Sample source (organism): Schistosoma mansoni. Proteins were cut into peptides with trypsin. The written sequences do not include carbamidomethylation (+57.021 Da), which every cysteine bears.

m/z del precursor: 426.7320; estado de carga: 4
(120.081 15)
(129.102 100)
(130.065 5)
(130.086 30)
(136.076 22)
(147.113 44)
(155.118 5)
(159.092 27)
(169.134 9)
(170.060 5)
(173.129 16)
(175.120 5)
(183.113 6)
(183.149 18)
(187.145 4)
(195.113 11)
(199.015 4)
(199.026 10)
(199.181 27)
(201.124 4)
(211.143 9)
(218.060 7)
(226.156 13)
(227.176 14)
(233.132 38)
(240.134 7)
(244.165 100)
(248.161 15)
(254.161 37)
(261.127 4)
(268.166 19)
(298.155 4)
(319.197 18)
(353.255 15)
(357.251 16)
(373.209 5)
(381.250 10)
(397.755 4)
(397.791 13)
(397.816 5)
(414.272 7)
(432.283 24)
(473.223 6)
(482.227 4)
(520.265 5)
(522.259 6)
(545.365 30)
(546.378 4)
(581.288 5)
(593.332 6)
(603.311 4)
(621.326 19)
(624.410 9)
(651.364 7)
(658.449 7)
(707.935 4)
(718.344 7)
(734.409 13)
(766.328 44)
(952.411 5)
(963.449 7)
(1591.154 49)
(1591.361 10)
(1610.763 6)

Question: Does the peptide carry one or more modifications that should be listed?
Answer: No, none.

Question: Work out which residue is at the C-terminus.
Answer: Lysine (K).

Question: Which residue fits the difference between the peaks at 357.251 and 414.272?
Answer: The two peaks differ by 57.021; this matches glycine (G), residue mass 57.021.

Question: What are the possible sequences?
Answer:
* RPHEMDWKPIGIPK (firm, 99%)

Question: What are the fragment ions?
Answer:
- 129.10: y(1)-H2O+
- 130.09: y(1)-NH3+
- 147.11: y(1)+
- 159.09: Imm-W
- 226.16: y(2)-H2O+
- 244.17: y(2)+
- 254.16: b(2)+
- 268.17: int(PIG)
- 357.25: y(3)+
- 373.21: b(3)-H2O+
- 381.25: int(PIGI)
- 414.27: y(4)+
- 520.27: b(4)+
- 624.41: y(6)+
- 766.33: b(6)+
- 952.41: b(7)+

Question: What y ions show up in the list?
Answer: y1, y2, y3, y4 and y6.

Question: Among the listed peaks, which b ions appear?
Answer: b2, b4, b6 and b7.

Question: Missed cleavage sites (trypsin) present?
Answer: No.

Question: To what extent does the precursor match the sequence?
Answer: Referenced to the computed m/z of 426.7317, the error is +0.7 ppm.